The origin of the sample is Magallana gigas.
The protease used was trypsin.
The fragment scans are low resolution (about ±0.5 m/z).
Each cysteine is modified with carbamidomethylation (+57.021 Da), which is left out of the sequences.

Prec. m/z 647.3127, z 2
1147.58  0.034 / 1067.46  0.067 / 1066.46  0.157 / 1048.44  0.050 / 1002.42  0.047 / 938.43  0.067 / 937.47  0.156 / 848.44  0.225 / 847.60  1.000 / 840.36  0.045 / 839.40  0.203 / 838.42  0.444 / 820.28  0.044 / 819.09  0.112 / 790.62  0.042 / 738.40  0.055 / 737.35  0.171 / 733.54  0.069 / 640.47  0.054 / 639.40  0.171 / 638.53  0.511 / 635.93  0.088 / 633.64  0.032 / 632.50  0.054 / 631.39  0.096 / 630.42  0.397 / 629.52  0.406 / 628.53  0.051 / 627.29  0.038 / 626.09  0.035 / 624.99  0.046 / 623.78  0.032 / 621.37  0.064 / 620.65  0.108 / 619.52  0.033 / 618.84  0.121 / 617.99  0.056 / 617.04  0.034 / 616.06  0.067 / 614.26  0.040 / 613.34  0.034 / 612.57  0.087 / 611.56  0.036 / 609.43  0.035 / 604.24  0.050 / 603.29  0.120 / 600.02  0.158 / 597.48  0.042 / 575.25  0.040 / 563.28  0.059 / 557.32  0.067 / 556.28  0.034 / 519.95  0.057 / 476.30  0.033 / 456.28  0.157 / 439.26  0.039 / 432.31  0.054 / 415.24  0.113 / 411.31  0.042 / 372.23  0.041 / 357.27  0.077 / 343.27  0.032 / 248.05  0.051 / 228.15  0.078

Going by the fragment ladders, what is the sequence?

The 2+ precursor ion, m/z 647.3127, has neutral mass 1292.611 Da.

y series, reading in from the C-terminus, initial value water plus a proton (19.018):
y 476.30: +457.28 = an open gap
y 563.28: +86.98 = S
y 737.35: +174.07 = maybe S + S
y 838.42: +101.07 = T
y 937.47: +99.05 = V
y 1066.46: +128.99 = E
The gap from the last y ion to the whole peptide (MH+) is 227.16, which corresponds to a gap that fits A + R, or K/Q + V, or L/I + N (order open)

b-ion ladder, read starting at the N-terminus, from a single proton (1.007):
b 357.27: +356.26 = an open gap
b 456.28: +99.01 = V
b 557.32: +101.04 = T
b 1048.44: +491.12 = an open gap
b 1147.58: +99.14 = V
Delta (MH+ - H2O - last b): 128.03 = K/Q

Joining the ladders at b 1048.44 and y 476.30: 230.11 = a gap that fits D + D, or E + T, or M + V (order open)

That gives [227.16]EVT[174.07]S[230.11]V(K/Q); these steps do not settle the rest.

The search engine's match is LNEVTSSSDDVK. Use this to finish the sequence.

- LN: calculated 227.127, observed 227.16
- SS: calculated 174.064, observed 174.07
- DD: calculated 230.054, observed 230.11
Total: 1292.610 Da calculated, 1292.611 Da from the precursor.

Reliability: 99%
Peak labels:
m/z 343.27: y3-H2O+
m/z 357.27: b3+
m/z 439.26: b4-NH3+
m/z 456.28: b4+
m/z 476.30: y4+
m/z 557.32: b5+
m/z 563.28: y5+
m/z 627.29: b6-NH3+
m/z 638.53: parent-H2O++
m/z 737.35: y7+
m/z 738.40: y7+ 13C
m/z 838.42: y8+
m/z 839.40: y8+ 13C
m/z 937.47: y9+
m/z 938.43: y9+ 13C
m/z 1048.44: b10+
m/z 1066.46: y10+
m/z 1067.46: y10+ 13C
m/z 1147.58: b11+